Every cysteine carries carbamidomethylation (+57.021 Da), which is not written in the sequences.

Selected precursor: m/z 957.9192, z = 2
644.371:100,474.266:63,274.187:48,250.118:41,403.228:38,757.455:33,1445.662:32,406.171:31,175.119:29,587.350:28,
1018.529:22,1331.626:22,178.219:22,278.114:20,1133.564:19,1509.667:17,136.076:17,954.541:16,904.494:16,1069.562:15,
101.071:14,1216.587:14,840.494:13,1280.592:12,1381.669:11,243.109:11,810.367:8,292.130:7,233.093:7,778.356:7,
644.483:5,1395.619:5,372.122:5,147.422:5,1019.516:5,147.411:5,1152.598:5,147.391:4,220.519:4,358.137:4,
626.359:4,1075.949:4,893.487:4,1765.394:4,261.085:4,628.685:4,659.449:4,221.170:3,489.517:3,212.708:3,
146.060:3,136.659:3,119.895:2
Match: NYQNDM(+15.99)DNM(+15.99)LGLAEVR (firm, 99%)
PTMs: oxidation on M6 and oxidation on M9; Precursor error: -0.5 ppm; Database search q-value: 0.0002; Observed mass: 1913.824 Da; Order not shown by the fragments: N1-Y2
Peak identities:
  644.371 y6
  474.266 y4
  274.187 y2
  250.118 a2
  403.228 y3
  757.455 y7
  1445.662 y13-CH4SO
  406.171 b3
  175.119 y1
  587.350 y5
  1018.529 y9
  1331.626 y12-CH4SO
  278.114 b2
  1133.564 y10
  1509.667 y13
  136.076 Imm-Y
  954.541 y9-CH4SO
  904.494 y8
  1069.562 y10-CH4SO
  101.071 Imm-Q
  1216.587 y11-CH4SO
  840.494 y8-CH4SO
  1280.592 y11
  243.109 int QN
  810.367 y14-H2O++
  292.130 int YQ
  1395.619 y12
  1019.516 y9 M+1
  358.137 int QND
  626.359 y6-H2O
  261.085 b2-NH3

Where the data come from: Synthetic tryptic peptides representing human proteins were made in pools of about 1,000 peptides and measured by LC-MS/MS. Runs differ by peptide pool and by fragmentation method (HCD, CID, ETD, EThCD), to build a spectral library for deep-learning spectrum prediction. Experimental condition: run type: standard; material: synthetic tryptic peptide pool. MS2 spectra: HCD, acquired on Orbitrap Fusion ETD. The sample consists of synthetic peptides.